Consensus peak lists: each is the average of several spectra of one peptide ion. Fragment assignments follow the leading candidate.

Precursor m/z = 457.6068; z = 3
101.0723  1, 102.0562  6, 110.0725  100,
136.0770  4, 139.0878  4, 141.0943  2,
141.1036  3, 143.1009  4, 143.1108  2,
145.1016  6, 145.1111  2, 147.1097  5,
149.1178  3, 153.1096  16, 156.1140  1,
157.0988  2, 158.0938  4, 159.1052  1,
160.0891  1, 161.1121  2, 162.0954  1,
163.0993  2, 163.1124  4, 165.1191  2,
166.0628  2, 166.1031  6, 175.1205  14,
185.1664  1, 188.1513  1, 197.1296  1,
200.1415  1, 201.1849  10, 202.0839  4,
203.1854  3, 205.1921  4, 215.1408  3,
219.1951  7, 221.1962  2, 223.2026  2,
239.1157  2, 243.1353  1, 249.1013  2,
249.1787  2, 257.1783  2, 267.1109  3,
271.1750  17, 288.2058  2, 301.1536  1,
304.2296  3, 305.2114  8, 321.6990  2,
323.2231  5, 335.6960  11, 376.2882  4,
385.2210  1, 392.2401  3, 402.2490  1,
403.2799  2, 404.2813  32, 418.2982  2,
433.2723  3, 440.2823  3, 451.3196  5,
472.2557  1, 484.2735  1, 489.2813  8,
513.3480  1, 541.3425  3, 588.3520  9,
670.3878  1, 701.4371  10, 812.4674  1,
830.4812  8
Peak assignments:
102.0562,Imm-E
110.0725,Imm-H
158.0938,y1-NH3
175.1205,y1
202.0839,SN internal
215.1408,EL-CO internal
239.1157,HE-CO internal
243.1353,EL internal
249.1013,HE-H2O internal
267.1109,HE internal
271.1750,b2^2
288.2058,y2
301.1536,VSN internal
305.2114,whole tag
335.6960,b3^2
376.2882,a1
385.2210,y3-NH3
392.2401,b4^2
402.2490,y3
404.2813,b1
472.2557,y4-NH3
484.2735,y8^2
489.2813,y4
513.3480,a2
541.3425,b2
588.3520,y5
670.3878,b3
701.4371,y6
812.4674,y7-H2O
830.4812,y7
Plausible peptides:
1. (itraq8)-VHELVSNLR - very strong, 99%
PTMs: an iTRAQ 8-plex tag on the N-terminus | Formula: C53[13C]7H103N18[15N]O17 | Calculated mass: 1369.7985 Da | Source protein: Triosephosphate isomerase (tpiA, P0A858) | Taxon: Escherichia coli

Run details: Material from Escherichia coli was analysed. MS2 fragmentation method: HCD.